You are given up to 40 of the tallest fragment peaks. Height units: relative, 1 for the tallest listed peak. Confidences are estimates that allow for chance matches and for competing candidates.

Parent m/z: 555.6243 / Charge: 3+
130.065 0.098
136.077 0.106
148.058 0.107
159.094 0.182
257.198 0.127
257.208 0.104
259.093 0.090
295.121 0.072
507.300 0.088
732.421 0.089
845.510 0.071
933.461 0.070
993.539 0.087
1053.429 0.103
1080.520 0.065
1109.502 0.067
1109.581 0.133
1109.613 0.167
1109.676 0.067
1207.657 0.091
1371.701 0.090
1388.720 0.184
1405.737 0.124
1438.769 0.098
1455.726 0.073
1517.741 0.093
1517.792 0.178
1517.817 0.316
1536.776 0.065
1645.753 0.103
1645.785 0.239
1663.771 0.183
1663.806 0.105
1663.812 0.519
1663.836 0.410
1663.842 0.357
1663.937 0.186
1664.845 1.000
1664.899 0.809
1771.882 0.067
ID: KAAWKFIKDNWEE, very high, 99%
PTMs: none | Chemical formula: C79H113N19O21 | Intensity explained: 31% | Protein: Puromycin-sensitive aminopeptidase (NPEPPS, P55786) | Residues: 825-837 | Neutral mass: 1663.851 Da | Residues the ladder does not order: A2-K5, K8-W11
Fragment matches: 148.058 y_1, 159.094 W immonium, 259.093 y_2-H2O, 732.421 b_6, 845.510 b_7, 933.461 y_7, 1080.520 y_8, 1371.701 b_11-NH3, 1388.720 b_11, 1517.792 b_12, 1536.776 y_12, 1664.845 prec

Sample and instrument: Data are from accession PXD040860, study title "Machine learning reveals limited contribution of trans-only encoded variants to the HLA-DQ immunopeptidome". Sample from Homo sapiens. Sample conditions: run type: fraction series; strain: IHW09063; material: HLA-homozygous B lymphoblastoid cells; medium: RPMI with 15% fetal bovine serum and sodium pyruvate; extract: HLA-DQ-bound peptides (SPVL3 antibody affinity eluate); fraction: RP-HPLC fraction 21. Enzyme field: none; sample not digested. Instrument used: TripleTOF 5600.